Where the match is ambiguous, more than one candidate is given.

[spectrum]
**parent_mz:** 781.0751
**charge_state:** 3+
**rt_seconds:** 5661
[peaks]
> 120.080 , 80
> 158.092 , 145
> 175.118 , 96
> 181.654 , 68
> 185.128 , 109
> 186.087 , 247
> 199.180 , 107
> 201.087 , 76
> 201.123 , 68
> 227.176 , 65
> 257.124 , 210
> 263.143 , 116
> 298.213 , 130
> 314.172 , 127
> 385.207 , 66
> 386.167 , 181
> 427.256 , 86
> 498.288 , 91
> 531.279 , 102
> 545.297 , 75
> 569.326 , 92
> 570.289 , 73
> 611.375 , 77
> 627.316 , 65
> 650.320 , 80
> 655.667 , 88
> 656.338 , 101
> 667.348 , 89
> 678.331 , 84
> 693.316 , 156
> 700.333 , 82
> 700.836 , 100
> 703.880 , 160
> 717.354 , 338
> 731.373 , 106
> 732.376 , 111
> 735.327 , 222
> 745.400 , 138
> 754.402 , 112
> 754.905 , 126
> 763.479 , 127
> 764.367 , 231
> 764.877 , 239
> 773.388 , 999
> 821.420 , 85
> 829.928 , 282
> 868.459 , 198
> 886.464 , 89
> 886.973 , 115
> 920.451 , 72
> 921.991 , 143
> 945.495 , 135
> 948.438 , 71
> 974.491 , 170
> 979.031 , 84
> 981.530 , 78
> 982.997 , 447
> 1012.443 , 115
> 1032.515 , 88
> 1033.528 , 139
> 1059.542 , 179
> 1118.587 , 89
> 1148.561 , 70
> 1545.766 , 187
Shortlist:
* NAAELALIPDTNHLELLNHDK, probability 99%
Modified residues: none
Precursor mass error: -1.7 ppm
Protein: Arginine--tRNA ligase (argS, P9WFW5)
Position in protein: 442-462
Residues the ladder does not order: N1-A2, P9-D10, T11-N12, E15-K21
Peak assignments:
773.388  y(13)++
829.928  y(14)++
186.087  b(2)
764.877  y(13)-NH3++
257.124  b(3)
868.459  y(7)
1545.766  y(13)
386.167  b(4)
158.092  a(2)
921.991  y(16)++
298.213  LAL internal
314.172  AEL internal
886.973  y(15)++ M+1
1118.587  y(9)
886.464  y(15)++
667.348  y(11)++
427.256  ELAL internal
821.420  y(14)-NH3++
981.530  y(8)
570.289  b(6)
385.207  AAEL internal

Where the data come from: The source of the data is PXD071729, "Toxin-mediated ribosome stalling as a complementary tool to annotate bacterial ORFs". Species: Mycobacterium tuberculosis H37Rv. Proteolytic enzyme: trypsin. Spectra were acquired on Orbitrap Eclipse.